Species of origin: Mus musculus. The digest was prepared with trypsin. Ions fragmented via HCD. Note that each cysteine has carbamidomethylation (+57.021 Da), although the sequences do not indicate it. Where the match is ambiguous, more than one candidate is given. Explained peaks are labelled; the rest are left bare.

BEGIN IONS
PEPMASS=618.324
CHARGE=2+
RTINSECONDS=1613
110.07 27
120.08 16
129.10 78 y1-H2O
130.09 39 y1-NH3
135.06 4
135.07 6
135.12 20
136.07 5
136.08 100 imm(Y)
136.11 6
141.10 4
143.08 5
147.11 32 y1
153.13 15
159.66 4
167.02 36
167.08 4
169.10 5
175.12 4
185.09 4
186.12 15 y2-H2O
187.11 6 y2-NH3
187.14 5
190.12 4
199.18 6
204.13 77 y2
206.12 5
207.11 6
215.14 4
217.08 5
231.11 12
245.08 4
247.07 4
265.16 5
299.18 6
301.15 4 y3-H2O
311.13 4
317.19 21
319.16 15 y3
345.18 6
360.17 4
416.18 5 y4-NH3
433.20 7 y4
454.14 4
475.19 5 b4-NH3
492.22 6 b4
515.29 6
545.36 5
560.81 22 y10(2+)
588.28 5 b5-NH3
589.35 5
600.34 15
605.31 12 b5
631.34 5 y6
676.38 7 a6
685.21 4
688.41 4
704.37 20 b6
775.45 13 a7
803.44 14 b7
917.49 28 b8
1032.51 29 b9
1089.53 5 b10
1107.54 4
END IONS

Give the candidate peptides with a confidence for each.
DGYRLVVNDGK (0.99)

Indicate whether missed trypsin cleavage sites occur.
1 left uncut: after R4.

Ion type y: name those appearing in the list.
y1, y2, y3, y4, y6 and y10.